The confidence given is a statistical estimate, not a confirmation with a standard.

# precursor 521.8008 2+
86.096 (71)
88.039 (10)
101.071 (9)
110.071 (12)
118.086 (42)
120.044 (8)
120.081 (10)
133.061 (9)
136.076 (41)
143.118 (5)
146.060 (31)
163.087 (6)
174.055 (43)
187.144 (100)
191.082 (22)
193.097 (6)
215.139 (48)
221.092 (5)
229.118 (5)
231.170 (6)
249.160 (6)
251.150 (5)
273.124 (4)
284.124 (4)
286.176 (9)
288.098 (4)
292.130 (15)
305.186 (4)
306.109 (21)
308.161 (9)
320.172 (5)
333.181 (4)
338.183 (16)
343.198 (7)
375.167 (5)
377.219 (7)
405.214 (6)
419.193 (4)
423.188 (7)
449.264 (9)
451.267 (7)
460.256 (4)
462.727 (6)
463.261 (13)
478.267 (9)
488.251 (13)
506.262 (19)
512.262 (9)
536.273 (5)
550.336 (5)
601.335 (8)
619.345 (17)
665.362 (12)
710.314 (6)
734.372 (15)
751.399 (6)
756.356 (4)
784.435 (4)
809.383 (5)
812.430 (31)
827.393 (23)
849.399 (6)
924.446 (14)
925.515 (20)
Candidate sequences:
  SLHLVDFLV - 60%
  SLHIVDFLV - 35%
The I/L forms fit the peaks equally well.
Precursor neutral mass: 1041.587 Da
Assignments under the best match: imm(L/I) at 86.096, imm(D) at 88.039, imm(H) at 110.071, y1 at 118.086, imm(F) at 120.081, y2 at 231.170, b3-H2O at 320.172, b6^2 at 333.181, b3 at 338.183, b4 at 451.267, b8^2 at 463.261, b5 at 550.336, b6 at 665.362, a7 at 784.435, b7 at 812.430, b8 at 925.515

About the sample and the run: The sample was prepared from Homo sapiens. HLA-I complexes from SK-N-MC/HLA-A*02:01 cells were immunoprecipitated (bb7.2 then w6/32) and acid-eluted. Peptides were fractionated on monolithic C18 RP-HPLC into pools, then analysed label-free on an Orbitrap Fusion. The analysis was done without digesting the sample with a protease. Measured on Orbitrap Fusion (HCD).